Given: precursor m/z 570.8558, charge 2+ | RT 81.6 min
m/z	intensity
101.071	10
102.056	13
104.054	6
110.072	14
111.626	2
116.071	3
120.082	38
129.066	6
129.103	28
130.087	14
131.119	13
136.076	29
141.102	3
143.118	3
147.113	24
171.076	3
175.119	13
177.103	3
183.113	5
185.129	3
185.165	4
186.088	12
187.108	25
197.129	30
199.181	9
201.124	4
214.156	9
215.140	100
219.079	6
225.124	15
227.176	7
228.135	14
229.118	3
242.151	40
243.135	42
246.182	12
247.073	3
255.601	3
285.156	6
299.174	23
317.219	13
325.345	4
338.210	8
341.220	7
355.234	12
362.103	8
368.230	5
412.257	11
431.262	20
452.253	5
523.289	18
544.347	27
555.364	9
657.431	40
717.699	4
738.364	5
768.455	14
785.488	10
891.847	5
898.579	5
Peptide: ELLQIINAVK (almost certain)
Theoretical neutral mass: 1139.6914 Da | Precursor error: +4.9 ppm | Explained intensity: 64% | Bond coverage: 8 of 9 | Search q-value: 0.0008 | Source protein: 4Fe-4S ferredoxin-type domain-containing protein (HMPREF9195_02062, A0AA87TFS3) | Measured neutral mass: 1139.697 Da | Residues whose order the peaks leave open: E1-L2
Ions assigned: 147.113: y1, 246.182: y2, 317.219: y3, 431.262: y4, 544.347: y5, 657.431: y6, 785.488: y7, 898.579: y8, 243.135: b2, 129.103: y1-H2O, 130.087: y1-NH3, 225.124: b2-H2O, 338.210: b3-H2O, 102.056: a1, 215.140: a2, 186.088: int(NA), 199.181: int(LL-CO), 214.156: int(LQ-CO), 227.176: int(LL), 228.135: int(IN), 242.151: int(LQ), 285.156: int(NAV), 299.174: int(INA), 341.220: int(IIN), 355.234: int(LLQ), 412.257: int(IINA), 101.071: immonium Q

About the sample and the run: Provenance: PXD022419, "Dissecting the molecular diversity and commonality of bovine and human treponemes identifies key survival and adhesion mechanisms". Conditions of this sample: organism: Treponema sp. T19; material: cell pellet. Digestion enzyme: trypsin. Note that the instrument was Q Exactive.